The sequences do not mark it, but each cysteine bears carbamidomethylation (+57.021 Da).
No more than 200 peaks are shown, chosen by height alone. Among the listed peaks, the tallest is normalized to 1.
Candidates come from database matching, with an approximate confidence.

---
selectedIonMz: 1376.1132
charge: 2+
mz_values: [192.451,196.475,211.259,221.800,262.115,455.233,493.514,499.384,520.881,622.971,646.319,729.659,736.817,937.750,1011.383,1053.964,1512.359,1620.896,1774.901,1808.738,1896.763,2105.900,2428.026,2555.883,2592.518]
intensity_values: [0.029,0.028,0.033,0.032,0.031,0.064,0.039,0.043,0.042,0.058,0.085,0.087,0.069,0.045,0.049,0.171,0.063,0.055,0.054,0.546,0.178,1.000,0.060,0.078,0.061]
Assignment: QGSPYIWHEDHGDQRYFGEHHR [possible]
Marked peaks: 2105.900 is y16, 646.319 is b6

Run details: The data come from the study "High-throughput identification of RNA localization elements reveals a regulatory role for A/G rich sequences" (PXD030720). Sample from Mus musculus. Sample details: material: RNA pull-down eluate from differentiated neuronal cell lysate; extract: desthiobiotinylated RNA affinity purification. Protein digestion was performed with trypsin. The peptides were measured on Q Exactive HF. Where isotope peaks gave a fragment's charge, it was converted to its singly charged m/z.